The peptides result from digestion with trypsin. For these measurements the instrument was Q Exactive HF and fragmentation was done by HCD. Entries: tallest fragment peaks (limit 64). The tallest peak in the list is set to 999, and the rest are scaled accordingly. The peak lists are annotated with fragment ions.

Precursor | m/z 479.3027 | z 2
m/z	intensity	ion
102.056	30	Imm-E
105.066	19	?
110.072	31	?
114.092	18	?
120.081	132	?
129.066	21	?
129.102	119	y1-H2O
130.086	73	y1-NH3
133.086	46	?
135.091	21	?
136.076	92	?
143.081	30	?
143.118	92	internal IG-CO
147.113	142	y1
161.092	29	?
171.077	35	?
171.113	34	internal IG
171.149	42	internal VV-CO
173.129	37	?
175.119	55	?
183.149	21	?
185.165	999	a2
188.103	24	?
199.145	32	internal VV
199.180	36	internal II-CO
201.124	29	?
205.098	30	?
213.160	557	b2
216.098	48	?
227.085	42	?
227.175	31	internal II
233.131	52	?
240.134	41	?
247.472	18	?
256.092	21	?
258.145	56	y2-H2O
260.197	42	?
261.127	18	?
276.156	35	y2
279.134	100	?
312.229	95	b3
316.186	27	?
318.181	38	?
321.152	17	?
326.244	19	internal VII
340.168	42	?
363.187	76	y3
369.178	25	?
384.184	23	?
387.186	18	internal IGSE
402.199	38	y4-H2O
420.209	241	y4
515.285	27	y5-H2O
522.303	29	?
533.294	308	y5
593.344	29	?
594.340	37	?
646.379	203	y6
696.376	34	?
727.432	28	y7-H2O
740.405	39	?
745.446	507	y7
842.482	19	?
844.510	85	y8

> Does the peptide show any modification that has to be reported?
Nope.

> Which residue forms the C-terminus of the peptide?
Lysine, i.e. K.

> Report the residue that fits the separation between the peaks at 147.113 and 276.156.
The observed gap, 129.043, agrees with the residue mass of glutamate (E), 129.043.

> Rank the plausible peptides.
1) IVVIIGSEK - firm, 99%

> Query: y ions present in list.
y1, y2, y3, y4, y5, y6, y7 and y8.

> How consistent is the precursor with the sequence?
Computed m/z 479.3026, giving +0.2 ppm error.

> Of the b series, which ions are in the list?
b2 and b3.